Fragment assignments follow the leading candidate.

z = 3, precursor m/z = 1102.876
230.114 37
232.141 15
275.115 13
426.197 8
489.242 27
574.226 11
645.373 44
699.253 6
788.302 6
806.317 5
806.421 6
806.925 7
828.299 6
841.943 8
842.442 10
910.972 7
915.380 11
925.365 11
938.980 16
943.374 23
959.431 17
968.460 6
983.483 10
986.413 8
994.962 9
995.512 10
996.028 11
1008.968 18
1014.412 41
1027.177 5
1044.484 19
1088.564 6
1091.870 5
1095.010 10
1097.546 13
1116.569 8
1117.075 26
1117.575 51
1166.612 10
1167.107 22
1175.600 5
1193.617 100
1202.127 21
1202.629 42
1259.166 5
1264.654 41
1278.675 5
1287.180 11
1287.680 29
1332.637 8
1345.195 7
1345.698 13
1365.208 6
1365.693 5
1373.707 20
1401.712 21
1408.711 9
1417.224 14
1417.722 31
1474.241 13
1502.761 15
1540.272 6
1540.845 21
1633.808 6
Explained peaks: 806.421 y_13(2+); 841.943 y_14(2+) +A; 938.980 y_16(2+) +GH; 1088.564 y_18(2+) +WL; 1117.075 y_19(2+) +G; 1166.612 y_20(2+) +V; 1202.127 y_21(2+) +A; 1287.180 y_23(2+) +GI; 230.114 b_3 +TGA; 645.373 y_5-H2O; 1117.575 y_9-NH3; 1193.617 y_21-NH3(2+); 1278.675 y_23-NH3(2+); 806.925 y_13(2+) 13C; 842.442 y_14(2+) 13C; 1167.107 y_20(2+) 13C; 1202.629 y_21(2+) 13C; 1287.680 y_23(2+) 13C
Sequence: TGAMNSGDGIAVGWLGHASFKDQ(deam)EGRELFVR 75%
Precursor neutral mass: 3305.606 Da

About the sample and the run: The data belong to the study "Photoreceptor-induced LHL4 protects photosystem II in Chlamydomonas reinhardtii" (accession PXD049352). Sample: Chlamydomonas reinhardtii. enzyme=trypsin. MS/MS acquired on Orbitrap Exploris 480.